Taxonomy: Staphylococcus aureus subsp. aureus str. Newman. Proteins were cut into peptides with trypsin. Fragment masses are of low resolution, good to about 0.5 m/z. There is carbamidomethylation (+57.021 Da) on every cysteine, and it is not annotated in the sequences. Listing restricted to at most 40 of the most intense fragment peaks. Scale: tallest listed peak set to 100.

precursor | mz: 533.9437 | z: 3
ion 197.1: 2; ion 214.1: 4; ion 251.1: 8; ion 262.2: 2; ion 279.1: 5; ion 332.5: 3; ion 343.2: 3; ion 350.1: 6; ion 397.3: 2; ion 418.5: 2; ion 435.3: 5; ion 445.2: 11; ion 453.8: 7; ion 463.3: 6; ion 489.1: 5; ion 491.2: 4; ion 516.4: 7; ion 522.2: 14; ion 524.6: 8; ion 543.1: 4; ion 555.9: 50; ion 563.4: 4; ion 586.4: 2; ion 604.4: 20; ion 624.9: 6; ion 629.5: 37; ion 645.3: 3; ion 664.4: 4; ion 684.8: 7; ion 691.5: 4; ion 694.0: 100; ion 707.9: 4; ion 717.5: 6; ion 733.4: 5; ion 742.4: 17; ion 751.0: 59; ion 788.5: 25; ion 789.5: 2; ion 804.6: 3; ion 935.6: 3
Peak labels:
y4: 563.4
y5: 664.4
y7^2+: 453.8
y9^2+: 555.9
y10^2+: 629.5
y11^2+: 694.0
y12^2+: 751.0
b2: 214.1
b3: 343.2
y7-18^2+ or y7-17^2+: 445.2
Plausible peptides:
1. VNEFGFIETPYRK 0.99
Intensity explained: 59%
Species: Staphylococcus aureus